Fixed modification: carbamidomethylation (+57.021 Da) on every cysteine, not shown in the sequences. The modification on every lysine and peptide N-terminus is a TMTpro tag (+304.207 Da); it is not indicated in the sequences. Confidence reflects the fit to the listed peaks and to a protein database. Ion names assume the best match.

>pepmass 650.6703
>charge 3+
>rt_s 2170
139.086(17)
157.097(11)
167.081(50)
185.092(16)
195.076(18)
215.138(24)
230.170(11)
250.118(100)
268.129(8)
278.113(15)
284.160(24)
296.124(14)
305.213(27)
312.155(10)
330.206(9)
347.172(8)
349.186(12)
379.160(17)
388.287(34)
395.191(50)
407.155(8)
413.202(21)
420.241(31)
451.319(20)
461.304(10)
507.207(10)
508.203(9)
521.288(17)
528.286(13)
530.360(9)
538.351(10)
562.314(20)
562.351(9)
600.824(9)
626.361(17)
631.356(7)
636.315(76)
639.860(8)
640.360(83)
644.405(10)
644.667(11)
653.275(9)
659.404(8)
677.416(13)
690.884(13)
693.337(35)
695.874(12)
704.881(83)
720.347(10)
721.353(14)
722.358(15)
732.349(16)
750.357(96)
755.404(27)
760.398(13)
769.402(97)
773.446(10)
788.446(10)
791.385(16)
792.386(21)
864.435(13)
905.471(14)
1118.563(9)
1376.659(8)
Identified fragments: 139.086 = internal S(-h2o)P-CO | 167.081 = internal S(-h2o)P | 215.138 = y2 | 278.113 = internal ES(-h2o)P-H2O | 284.160 = y3 | 296.124 = internal ES(-h2o)P | 305.213 = tag ion | 395.191 = y4-H2O | 413.202 = y4 | 420.241 = b1 | 521.288 = b2 | 530.360 = internal PK | 562.351 = internal KE | 600.824 = y8^2+ | 631.356 = b7-H2O^2+ | 636.315 = b3 | 640.360 = b7^2+ | 644.405 = internal GGPK | 644.667 = parent-H2O^3+ | 653.275 = y6-H2O | 659.404 = internal PKE | 693.337 = b4 | 695.874 = b8-H2O^2+ | 704.881 = b8^2+ | 722.358 = a5 | 732.349 = b5-H2O | 750.357 = b5 | 760.398 = b9-H2O^2+ | 769.402 = b9^2+ | 788.446 = internal PKEE
Interpretation: DTDGGPKEEES(-h2o)PV [0.85]
Modified residues: dehydration on S11
Calculated mass: 1948.9875 Da
Mass error: +0.8 ppm
Intensity explained: 62%
Bonds covered: 10 of 12
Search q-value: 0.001
Organism: Homo sapiens
Precursor neutral mass: 1948.989 Da
Order not shown by the fragments: P6-K7, P12-V13

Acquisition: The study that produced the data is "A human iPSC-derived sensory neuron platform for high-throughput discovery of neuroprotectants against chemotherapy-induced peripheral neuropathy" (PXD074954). This sample is of Homo sapiens origin. Sample conditions: run type: fraction series; extract: Fe-NTA phosphopeptide enrichment; fraction: 7. Proteolysis: trypsin. Recorded with HCD fragmentation (instrument: Orbitrap Ascend).